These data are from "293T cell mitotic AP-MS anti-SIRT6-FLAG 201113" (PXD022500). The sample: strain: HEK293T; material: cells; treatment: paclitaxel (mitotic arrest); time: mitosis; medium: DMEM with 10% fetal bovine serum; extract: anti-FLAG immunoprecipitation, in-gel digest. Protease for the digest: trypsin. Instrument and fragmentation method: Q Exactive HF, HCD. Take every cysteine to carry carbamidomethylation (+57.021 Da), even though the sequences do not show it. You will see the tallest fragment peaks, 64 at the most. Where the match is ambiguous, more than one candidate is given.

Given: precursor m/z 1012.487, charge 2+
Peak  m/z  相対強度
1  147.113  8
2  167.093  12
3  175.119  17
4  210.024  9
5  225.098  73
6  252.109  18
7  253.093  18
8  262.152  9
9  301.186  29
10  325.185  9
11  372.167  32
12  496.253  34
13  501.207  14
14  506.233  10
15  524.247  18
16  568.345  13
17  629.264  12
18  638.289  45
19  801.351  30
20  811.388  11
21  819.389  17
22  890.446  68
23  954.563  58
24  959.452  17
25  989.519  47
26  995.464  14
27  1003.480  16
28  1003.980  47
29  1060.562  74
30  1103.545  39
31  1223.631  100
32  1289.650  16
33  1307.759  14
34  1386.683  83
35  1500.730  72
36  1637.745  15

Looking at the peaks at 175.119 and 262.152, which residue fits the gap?
The separation is 87.033, consistent with serine (S) at residue mass 87.032.

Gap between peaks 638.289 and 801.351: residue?
Gap of 163.062 observed, consistent with residue mass 163.063 for tyrosine (Y).

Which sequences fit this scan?
1. ATVDHNYYAVCQNLLSR (0.99)

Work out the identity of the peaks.
1223.631 -> y10+ | 1386.683 -> y11+ | 1060.562 -> y9+ | 225.098 -> internal DH-CO | 1500.730 -> y12+ | 890.446 -> y7+ | 989.519 -> y8+ | 1003.980 -> parent-NH3++ | 638.289 -> b6+ | 496.253 -> a5+ | 801.351 -> b7+ | 252.109 -> internal HN | 524.247 -> b5+ | 253.093 -> internal DH | 175.119 -> y1+ | 819.389 -> y13++ | 1003.480 -> parent-H2O++ | 506.233 -> b5-H2O+ | 262.152 -> y2+

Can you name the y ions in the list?
y1, y2, y7, y8, y9, y10, y11, y12 and y13.

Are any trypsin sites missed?
No missed sites.